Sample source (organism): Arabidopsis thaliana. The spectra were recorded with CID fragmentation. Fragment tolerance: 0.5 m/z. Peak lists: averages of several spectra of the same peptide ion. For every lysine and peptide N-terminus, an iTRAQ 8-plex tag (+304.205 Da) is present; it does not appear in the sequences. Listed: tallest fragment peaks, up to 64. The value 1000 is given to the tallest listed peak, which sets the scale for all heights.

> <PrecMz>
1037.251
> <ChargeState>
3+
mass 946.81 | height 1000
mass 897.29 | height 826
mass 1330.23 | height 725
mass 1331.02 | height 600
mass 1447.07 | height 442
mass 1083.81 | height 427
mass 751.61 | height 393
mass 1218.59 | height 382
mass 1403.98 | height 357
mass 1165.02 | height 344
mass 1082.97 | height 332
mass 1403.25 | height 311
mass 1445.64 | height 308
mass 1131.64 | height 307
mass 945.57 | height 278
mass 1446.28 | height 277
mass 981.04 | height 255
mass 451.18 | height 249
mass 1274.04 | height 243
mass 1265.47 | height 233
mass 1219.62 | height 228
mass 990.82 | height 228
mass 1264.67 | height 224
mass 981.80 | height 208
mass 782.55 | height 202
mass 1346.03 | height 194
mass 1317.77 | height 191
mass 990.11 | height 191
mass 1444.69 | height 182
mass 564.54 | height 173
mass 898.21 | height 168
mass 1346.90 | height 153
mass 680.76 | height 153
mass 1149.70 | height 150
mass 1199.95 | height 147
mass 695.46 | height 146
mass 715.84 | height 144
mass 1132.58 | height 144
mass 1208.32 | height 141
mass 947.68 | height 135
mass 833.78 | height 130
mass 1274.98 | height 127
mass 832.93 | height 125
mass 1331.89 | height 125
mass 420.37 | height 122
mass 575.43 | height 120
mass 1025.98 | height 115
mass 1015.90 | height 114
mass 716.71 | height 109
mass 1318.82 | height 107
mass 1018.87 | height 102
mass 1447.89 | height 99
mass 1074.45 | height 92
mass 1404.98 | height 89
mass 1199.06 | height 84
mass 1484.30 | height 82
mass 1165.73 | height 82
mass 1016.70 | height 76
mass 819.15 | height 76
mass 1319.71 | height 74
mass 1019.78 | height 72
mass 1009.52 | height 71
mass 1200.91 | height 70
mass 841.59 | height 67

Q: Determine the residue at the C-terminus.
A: It is lysine (K).

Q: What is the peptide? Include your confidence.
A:
1) DKSPLPIAAYQVSGEYSMIK	very strong

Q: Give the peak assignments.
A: b1 = 420.37, y1 = 451.18, y2 = 564.54, b5²⁺ = 575.43, b7²⁺ = 680.76, y3 = 695.46, b8²⁺ = 715.84, b9²⁺ = 751.61, y4 = 782.55, b10²⁺ = 832.93, b11²⁺ = 897.29, y5 = 945.57, b12²⁺ = 946.81, y15²⁺ or b13-H2O²⁺ = 981.04, b13²⁺ = 990.11, b14-H2O²⁺ = 1009.52, b14²⁺ = 1018.87, y6 = 1074.45, b15²⁺ = 1082.97, y7 = 1131.64, y7+i = 1132.58, b5 = 1149.70, b16²⁺ = 1165.02, b17²⁺ = 1208.32, y8 = 1218.59, y8+i = 1219.62, b18-H2O²⁺ = 1264.67, b18²⁺ = 1274.04, y9 = 1317.77, y9+i = 1318.82, b19²⁺ = 1330.23, y19²⁺ = 1346.03, y10 = 1445.64